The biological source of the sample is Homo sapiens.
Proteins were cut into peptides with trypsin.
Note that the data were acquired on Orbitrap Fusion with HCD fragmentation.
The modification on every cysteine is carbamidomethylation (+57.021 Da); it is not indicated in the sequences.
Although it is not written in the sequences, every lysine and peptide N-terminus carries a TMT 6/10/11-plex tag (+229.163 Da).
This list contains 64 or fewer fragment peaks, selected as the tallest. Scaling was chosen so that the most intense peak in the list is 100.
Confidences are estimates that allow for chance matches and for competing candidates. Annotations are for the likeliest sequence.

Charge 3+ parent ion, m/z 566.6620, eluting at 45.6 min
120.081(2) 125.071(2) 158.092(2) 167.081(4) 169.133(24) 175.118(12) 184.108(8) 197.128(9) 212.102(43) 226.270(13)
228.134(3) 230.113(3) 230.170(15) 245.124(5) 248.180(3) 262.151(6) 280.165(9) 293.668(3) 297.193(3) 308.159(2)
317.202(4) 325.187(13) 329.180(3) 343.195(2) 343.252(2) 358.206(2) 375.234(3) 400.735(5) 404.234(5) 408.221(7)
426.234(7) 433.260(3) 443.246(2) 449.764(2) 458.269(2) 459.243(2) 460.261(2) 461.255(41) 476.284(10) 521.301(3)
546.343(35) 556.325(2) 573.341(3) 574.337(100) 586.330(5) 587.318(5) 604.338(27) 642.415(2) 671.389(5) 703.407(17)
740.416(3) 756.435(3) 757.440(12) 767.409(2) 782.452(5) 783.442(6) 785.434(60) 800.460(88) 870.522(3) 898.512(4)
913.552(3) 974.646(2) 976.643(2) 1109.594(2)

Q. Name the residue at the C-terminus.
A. The residue is arginine (R).

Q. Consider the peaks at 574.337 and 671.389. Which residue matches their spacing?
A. Observed 97.052, residue mass 97.053, matched to proline (P).

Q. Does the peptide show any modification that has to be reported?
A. No, there is none to report.

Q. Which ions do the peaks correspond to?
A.
y1-NH3	158.092
int. PV-CO	169.133
y1	175.118
int. PN-CO	184.108
int. PV	197.128
int. PN	212.102
int. NI	228.134
int. QT	230.113
intact tag	230.170
y2-NH3	245.124
y2	262.151
y5-H2O++	293.668
b1	317.202
int. LPN	325.187
int. VQT	329.180
int. QTI	343.195
y3-NH3	358.206
y3	375.234
y7++	400.735
b2	404.234
int. PVQT	426.234
a3	433.260
b3-H2O	443.246
y4-H2O	458.269
b3	461.255
y4	476.284
a4	546.343
b4-H2O	556.325
b4	574.337
y5-H2O	586.330
y5-NH3	587.318
y5	604.338
b5	671.389
y6	703.407
a6	757.440
y7-H2O	782.452
y7-NH3	783.442
b6	785.434
y7	800.460
a7	870.522
b7	898.512
y8	913.552

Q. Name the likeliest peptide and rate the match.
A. SSGLPNIPVQTISR (0.99)

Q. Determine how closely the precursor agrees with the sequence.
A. Computed m/z 566.6631, giving -1.9 ppm error.

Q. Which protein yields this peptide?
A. Transferrin receptor protein 1 (TFRC, P02786), residues 326 to 339.